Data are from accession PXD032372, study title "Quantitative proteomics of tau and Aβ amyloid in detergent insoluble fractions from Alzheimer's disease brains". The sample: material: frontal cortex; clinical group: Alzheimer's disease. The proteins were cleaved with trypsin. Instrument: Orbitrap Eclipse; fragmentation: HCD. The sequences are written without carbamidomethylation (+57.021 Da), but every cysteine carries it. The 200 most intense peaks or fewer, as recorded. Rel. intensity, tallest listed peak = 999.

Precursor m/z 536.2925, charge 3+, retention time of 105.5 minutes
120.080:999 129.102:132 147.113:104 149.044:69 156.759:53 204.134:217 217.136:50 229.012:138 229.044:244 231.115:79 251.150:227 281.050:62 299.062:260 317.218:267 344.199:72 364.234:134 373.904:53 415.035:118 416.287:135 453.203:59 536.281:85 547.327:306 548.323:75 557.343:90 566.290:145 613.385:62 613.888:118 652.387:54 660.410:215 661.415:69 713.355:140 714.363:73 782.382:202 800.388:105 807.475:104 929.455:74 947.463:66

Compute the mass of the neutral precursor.
(m/z − 1.00728) × 3 = 1605.856 Da.

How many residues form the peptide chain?
Number of residues: 14.

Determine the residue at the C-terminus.
The residue is lysine (K).

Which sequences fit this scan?
LHISDFSFLMVLGK, very high

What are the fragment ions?
120.080 -> immonium F | 129.102 -> y1-H2O | 147.113 -> y1 | 204.134 -> y2 | 231.115 -> int MV | 251.150 -> b2 | 317.218 -> y3 | 344.199 -> int LMV | 364.234 -> b3 | 416.287 -> y4 | 547.327 -> y5 | 566.290 -> b5 | 660.410 -> y6 | 661.415 -> y6 iso1 | 713.355 -> b6 | 714.363 -> b6 iso1 | 782.382 -> b7-H2O | 800.388 -> b7 | 807.475 -> y7 | 929.455 -> b8-H2O | 947.463 -> b8

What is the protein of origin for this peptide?
Protein kinase C gamma type (PRKCG, P05129), residues 346 to 359.

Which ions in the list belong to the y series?
y1, y2, y3, y4, y5, y6 and y7.

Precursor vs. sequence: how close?
Theory gives m/z 536.2936; the error is then -2.0 ppm.

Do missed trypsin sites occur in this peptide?
No.